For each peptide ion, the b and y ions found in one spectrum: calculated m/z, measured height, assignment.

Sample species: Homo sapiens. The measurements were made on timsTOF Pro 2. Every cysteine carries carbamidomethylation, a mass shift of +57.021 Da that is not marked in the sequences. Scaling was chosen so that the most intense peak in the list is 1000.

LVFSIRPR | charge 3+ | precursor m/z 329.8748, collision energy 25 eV
272.172 <870> (y2)
388.232 <887> (y6(2+))
428.273 <452> (y3)
437.767 <1000> (y7(2+))
541.357 <583> (y4)
628.389 <835> (y5)

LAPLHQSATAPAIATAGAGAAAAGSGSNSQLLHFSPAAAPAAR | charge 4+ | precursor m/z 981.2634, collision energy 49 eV
485.283 <536> (y5)
548.288 <64> (y11(2+))
579.817 <771> (b12(2+))
722.401 <1000> (b15(2+))
724.410 <71> (y8)
747.415 <622> (b7)
818.452 <329> (b8)
969.993 <693> (y20(2+))
990.537 <479> (b10)
992.534 <450> (b23(2+))
1041.030 <550> (y22(2+))
1076.548 <543> (y23(2+))
1140.578 <386> (y25(2+))
1204.607 <707> (y27(2+))
1208.653 <286> (y12)
1290.649 <300> (y29(2+))
1342.748 <507> (b14)

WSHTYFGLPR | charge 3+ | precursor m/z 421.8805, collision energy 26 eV
272.172 <1000> (y2)
385.256 <448> (y3)
411.178 <217> (b3)
442.277 <566> (y4)
495.761 <438> (y8(2+))
512.225 <547> (b4)
539.277 <478> (y9(2+))
589.346 <591> (y5)
675.289 <399> (b5)
752.409 <369> (y6)
853.457 <705> (y7)
879.378 <443> (b7)

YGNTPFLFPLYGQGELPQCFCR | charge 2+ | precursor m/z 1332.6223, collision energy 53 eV
436.183 <924> (b4)
642.249 <413> (y4)
793.388 <478> (b7)
867.360 <370> (y6)
940.456 <435> (b8)
980.444 <239> (y7)
1166.508 <728> (y9)
1313.656 <1000> (b11)

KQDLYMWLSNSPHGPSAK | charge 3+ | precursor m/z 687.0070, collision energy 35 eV
257.161 <238> (b2)
298.661 <351> (y6(2+))
347.188 <433> (y7(2+))
372.188 <675> (b3)
390.191 <290> (b6(2+))
390.704 <641> (y8(2+))
402.235 <506> (y4)
459.256 <515> (y5)
483.231 <299> (b7(2+))
485.272 <359> (b4)
491.241 <567> (y10(2+))
539.773 <420> (b8(2+))
547.783 <407> (y11(2+))
583.289 <463> (b9(2+))
596.315 <342> (y6)
640.823 <632> (y12(2+))
648.335 <641> (b5)
683.827 <156> (b11(2+))
693.368 <909> (y7)
732.353 <385> (b12(2+))
779.376 <636> (b6)
780.400 <260> (y8)
787.875 <355> (y14(2+))
800.882 <532> (b13(2+))
844.417 <325> (y15(2+))
894.443 <532> (y9)
901.930 <480> (y16(2+))
956.954 <229> (b17(2+))
965.455 <693> (b7)
965.959 <584> (y17(2+))
981.475 <1000> (y10)
1078.539 <472> (b8)
1094.559 <294> (y11)
1165.571 <377> (b9)
1279.614 <169> (b10)
1280.638 <208> (y12)
1574.742 <333> (y14)

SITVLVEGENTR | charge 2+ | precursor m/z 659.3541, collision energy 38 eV
201.123 <248> (b2)
302.171 <278> (b3)
390.210 <326> (y3)
401.239 <280> (b4)
514.324 <574> (b5)
519.252 <270> (y4)
576.274 <606> (y5)
613.392 <283> (b6)
705.316 <825> (y6)
804.385 <1000> (y7)
917.469 <609> (y8)
1016.537 <137> (y9)
1117.585 <701> (y10)
1230.669 <24> (y11)

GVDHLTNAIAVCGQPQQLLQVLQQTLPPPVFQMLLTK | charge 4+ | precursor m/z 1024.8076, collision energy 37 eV
635.865 <716> (y11(2+))
737.358 <589> (b7)
921.479 <461> (b9)
951.978 <312> (b18(2+))
1251.615 <354> (b12)
1270.723 <418> (y11)
1423.304 <1000> (y25(2+))